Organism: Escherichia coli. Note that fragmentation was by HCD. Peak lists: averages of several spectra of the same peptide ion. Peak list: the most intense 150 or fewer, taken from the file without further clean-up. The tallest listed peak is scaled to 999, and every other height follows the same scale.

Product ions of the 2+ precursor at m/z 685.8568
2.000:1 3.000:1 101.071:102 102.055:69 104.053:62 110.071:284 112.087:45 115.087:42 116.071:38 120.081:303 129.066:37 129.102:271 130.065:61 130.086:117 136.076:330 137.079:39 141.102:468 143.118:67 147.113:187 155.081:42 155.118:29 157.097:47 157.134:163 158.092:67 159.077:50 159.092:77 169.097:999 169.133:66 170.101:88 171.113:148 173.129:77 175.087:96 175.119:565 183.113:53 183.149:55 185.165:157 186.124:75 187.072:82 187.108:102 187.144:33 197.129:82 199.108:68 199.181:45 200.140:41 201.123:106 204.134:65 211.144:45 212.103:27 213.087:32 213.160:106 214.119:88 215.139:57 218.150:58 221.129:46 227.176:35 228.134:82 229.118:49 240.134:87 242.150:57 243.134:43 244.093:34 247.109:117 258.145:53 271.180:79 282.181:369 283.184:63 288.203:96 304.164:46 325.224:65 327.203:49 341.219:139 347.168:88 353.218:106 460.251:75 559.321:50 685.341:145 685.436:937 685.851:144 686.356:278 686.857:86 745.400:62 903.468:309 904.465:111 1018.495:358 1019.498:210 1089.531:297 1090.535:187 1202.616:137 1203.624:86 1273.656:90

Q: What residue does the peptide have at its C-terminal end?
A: R (arginine).

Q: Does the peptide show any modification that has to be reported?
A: Yes (deamidation on N5).

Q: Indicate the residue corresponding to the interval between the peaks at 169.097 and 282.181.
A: The distance between the peaks is 113.084, which fits the residue mass of leucine or isoleucine (L/I), 113.084.

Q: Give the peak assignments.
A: 175.119 is y1; 347.168 is y3; 460.251 is y4; 559.321 is y5; 745.400 is y6; 903.468 is y8; 1018.495 is y9; 1089.531 is y10; 1202.616 is y11; 1273.656 is y12; 169.097 is b2; 282.181 is b3; 353.218 is b4; 158.092 is y1-NH3; 141.102 is a2; 325.224 is a4; 685.851 is p^2; 143.118 is internal IG-CO; 159.077 is internal GT; 171.113 is internal IG; 185.165 is internal VI-CO; 187.072 is internal AN[+0.9840]; 213.160 is internal VI; 244.093 is internal AN[+0.9840]G; 112.087 is immonium R-NH3; 159.092 is immonium W; 170.101 is b2 iso1; 283.184 is b3 iso1; 904.465 is y8 iso1; 1019.498 is y9 iso1; 1090.535 is y10 iso1; 1203.624 is y11 iso1

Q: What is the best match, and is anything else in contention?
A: PALAN[+0.9840]GTWVIGDR, very strong

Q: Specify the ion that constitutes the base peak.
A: Ion b2 is the peak at m/z 169.097: the first 2 residues (PA), charge 1+.

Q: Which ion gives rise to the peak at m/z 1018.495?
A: m/z 1018.495: y9, the last 9 residues (NGTWVIGDR), charge 1+.